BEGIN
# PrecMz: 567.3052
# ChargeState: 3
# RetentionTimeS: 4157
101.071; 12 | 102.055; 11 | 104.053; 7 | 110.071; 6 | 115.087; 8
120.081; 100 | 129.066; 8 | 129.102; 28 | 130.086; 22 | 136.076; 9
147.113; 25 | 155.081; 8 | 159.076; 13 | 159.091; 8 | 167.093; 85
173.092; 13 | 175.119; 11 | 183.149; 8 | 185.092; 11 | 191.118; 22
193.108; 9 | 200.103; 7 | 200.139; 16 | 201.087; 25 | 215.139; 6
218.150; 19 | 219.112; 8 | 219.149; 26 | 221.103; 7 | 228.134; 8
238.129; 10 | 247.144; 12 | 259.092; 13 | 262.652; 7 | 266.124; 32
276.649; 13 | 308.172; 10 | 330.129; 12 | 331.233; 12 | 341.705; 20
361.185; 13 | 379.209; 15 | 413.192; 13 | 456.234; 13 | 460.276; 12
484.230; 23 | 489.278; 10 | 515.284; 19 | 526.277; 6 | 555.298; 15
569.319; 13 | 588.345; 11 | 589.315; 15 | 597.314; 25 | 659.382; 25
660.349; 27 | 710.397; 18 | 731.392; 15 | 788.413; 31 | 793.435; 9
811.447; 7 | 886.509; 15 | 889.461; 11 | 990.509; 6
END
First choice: AFAH(cam)LITTGAAEELAK - 75%
Fragment matches: 120.081 imm(F) | 788.413 y8 | 129.102 y1-H2O | 660.349 y6 | 147.113 y1 | 597.314 b5 | 484.230 b4 | 191.118 a2 | 130.086 y1-NH3 | 218.150 y2 | 710.397 b6 | 200.139 y2-H2O | 589.315 y5 | 379.209 int AH(cam)L | 731.392 y7 | 456.234 a4 | 569.319 a5 | 413.192 int FAH(cam) | 330.129 int AEE | 460.276 y4 | 331.233 y3 | 102.055 imm(E) | 889.461 y9 | 793.435 b7-H2O | 219.112 b2 | 811.447 b7 | 200.103 int GAA | 526.277 int FAH(cam)L | 110.071 imm(H) | 990.509 y10

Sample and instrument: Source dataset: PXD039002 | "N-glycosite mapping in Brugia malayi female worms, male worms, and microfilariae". Sample origin: Brugia malayi. Conditions of this sample: material: microfilariae; time: microfilariae; treatment: PNGase F deglycosylation in 18O water; extract: total tryptic peptides (no enrichment). The sample was digested using trypsin. The peptide ions were fragmented by HCD; the mass spectrometer was Q Exactive.